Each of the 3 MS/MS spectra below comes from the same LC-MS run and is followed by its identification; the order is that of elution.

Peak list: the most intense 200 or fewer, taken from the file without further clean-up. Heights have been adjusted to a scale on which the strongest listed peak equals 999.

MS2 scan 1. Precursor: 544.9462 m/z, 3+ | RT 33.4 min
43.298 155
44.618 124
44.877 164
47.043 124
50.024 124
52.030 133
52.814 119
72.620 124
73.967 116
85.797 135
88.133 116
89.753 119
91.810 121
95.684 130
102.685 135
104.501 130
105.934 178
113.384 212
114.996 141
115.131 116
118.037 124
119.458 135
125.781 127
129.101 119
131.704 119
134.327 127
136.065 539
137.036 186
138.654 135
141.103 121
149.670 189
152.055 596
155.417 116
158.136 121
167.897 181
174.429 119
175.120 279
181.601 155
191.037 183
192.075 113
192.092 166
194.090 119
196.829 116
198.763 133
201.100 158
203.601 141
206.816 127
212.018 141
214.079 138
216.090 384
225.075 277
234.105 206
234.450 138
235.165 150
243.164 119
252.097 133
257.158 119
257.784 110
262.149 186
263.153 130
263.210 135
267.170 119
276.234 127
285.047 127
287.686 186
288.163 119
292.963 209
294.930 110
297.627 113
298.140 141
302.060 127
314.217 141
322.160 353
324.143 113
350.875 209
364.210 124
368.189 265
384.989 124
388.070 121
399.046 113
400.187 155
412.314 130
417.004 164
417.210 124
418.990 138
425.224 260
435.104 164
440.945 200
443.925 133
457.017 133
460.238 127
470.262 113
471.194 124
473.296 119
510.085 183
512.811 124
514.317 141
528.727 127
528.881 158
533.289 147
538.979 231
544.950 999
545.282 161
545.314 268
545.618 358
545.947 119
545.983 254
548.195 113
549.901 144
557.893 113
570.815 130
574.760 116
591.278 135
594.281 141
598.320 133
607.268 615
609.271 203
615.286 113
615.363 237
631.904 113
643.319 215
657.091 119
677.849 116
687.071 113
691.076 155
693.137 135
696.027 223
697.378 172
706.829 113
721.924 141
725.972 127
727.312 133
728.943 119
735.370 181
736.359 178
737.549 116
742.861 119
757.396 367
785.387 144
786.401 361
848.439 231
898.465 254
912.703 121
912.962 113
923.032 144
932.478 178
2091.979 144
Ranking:
1. RAQSAEAALKESESR [0.99]
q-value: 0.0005
Organism: Chlamydomonas reinhardtii
Residues the ladder does not order: R1-E6, E11-E13
Identified fragments: 544.95 [precursor+++], 607.27 [y5], 757.40 [a8], 322.16 [b6++], 175.12 [y1], 368.19 [y6++], 425.22 [b4-H2O], 898.47 [b9], 848.44 [y7], 643.32 [b6], 262.15 [y2], 735.37 [y6], 545.28 [precursor+++ isotope], 785.39 [b8], 460.24 [y8++]

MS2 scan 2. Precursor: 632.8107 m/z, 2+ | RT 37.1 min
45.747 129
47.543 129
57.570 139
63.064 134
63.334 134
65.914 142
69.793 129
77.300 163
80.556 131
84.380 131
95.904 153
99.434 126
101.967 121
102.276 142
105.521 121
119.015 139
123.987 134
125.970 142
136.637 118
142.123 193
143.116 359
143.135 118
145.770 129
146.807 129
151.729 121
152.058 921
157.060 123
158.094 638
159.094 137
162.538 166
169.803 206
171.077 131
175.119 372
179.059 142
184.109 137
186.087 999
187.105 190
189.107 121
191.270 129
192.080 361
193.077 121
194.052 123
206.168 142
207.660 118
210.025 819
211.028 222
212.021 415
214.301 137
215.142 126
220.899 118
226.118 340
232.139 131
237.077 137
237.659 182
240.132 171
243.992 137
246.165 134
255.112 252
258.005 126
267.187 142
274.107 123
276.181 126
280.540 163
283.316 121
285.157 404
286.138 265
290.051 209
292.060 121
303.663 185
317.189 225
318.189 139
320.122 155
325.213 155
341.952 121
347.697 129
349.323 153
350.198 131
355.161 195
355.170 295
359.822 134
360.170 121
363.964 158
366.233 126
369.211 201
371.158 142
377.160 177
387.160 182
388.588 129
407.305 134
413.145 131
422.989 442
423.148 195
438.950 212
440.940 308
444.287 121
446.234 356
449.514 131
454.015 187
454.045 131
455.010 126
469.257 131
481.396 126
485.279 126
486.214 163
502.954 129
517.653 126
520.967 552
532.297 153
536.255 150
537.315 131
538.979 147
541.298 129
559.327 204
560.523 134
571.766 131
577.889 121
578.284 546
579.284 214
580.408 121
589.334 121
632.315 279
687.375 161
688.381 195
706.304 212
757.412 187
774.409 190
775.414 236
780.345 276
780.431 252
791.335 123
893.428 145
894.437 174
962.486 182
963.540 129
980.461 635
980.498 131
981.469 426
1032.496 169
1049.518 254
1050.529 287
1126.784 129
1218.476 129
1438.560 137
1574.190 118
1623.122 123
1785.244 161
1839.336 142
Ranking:
1. NAVSLSDTSASGR [0.99]
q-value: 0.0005
Organism: Chlamydomonas reinhardtii
Residues the ladder does not order: N1-A2, S6-D7, T8-S11
Identified fragments: 186.09 [b2], 158.09 [a2], 980.46 [y10], 578.28 [y6], 981.47 [y10 isotope], 285.16 [b3], 175.12 [y1], 780.35 [y8], 579.28 [y6 isotope], 355.16 [b4-NH3], 893.43 [y9], 232.14 [y2], 485.28 [b5]
Probable second peptide in the scan: LTSTSSQLEAAR (2+, m/z 632.33): 446.23 [y4], 687.38 [y6], 774.41 [y7], 962.49 [y9], 1049.52 [y10]

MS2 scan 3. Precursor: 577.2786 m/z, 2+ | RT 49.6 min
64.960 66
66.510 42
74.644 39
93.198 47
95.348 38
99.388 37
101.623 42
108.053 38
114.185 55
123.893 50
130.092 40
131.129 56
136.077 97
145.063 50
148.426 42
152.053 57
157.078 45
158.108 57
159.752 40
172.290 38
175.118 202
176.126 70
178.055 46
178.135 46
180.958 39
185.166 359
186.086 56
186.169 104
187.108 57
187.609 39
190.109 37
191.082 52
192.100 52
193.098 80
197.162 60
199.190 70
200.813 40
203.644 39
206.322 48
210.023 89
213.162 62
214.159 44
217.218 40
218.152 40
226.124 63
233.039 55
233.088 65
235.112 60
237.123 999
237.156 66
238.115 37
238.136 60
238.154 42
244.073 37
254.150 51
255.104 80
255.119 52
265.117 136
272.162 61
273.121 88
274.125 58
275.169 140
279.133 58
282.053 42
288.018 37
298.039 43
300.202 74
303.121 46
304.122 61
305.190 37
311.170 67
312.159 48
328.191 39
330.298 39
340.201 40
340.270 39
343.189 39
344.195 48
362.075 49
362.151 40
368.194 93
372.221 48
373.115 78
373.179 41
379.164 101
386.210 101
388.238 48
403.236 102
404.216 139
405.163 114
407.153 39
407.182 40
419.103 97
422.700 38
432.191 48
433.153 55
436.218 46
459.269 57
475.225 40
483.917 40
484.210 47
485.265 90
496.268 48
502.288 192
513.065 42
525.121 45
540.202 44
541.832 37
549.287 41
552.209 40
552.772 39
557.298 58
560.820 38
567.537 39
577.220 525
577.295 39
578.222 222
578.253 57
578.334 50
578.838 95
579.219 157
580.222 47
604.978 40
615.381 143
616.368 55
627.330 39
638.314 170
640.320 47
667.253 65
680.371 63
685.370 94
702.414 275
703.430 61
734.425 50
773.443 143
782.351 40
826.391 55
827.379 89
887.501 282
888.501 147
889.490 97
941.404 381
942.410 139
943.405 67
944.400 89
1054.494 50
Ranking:
1. VIDGMSFEGAK [0.99]
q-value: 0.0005
Organism: Chlamydomonas reinhardtii
Residues the ladder does not order: G4-M5, S6-F7, A10-K11
Identified fragments: 941.40 [y9], 185.17 [a2], 638.31 [y6], 275.17 [y3], 404.22 [y4], 942.41 [y9 isotope], 186.17 [a2 isotope], 386.21 [y4-H2O], 943.41 [y9 2nd isotope], 213.16 [b2], 826.39 [y8], 1054.49 [y10], 218.15 [y2], 328.19 [b3]

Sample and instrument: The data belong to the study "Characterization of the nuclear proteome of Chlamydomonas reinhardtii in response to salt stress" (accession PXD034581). organism=Chlamydomonas reinhardtii. Conditions of this sample: strain: CC-503 cw92 mt+; material: cells; extract: nuclear proteins; medium: TAP medium; time: 24 h. The digest was prepared with trypsin. Measured on maXis.